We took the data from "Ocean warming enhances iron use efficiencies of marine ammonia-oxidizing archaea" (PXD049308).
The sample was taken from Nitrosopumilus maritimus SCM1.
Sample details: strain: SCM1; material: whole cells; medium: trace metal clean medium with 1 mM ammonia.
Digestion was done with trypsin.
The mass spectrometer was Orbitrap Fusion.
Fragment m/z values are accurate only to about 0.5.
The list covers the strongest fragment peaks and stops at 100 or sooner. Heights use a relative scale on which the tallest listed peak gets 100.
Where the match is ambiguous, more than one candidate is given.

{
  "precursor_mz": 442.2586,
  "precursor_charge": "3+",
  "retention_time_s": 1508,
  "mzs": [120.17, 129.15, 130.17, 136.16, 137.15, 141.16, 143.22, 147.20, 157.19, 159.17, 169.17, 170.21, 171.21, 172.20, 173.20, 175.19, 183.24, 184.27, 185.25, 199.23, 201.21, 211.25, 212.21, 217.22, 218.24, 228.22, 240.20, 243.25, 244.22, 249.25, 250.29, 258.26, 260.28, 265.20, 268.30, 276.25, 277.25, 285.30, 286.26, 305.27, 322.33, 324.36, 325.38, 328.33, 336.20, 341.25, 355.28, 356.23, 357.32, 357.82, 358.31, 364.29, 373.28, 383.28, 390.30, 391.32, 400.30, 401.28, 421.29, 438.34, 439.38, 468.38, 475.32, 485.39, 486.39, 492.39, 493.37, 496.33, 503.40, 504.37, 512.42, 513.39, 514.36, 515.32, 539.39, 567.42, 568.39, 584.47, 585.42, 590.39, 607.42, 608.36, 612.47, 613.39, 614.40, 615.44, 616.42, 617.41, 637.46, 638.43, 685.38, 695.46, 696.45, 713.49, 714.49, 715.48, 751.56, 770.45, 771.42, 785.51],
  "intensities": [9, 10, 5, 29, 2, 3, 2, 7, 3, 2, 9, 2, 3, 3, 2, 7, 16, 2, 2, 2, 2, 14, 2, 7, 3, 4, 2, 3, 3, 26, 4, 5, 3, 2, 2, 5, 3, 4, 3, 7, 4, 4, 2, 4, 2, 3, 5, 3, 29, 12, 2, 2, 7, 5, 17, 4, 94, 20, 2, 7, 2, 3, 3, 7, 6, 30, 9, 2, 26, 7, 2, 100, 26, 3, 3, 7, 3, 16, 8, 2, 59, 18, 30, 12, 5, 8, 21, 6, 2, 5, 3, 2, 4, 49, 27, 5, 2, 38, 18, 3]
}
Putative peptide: RQDLVPLLNEK - almost certain
Modified residues: none; Theoretical neutral mass: 1323.7510 Da; Precursor mass error: +2.2 ppm; Intensity explained: 49%; Protein's organism: Nitrosopumilus maritimus; Neutral mass: 1323.754 Da
Peaks accounted for: 147.20 = y1 +K; 276.25 = y2 +E; 390.30 = y3 +N; 503.40 = y4 +L; 616.42 = y5 +L; 713.49 = y6 +P; 357.32 = y6++; 285.30 = b2 +RQ; 400.30 = b3 +D; 513.39 = b4 +L; 612.47 = b5 +V; 258.26 = y2-H2O; 383.28 = b3-NH3; 129.15 = y1-H2O or a1; 391.32 = y3 isotope; 401.28 = b3 isotope; 504.37 = y4 isotope; 514.36 = b4 isotope; 613.39 = b5 isotope; 617.41 = y5 isotope; 714.49 = y6 isotope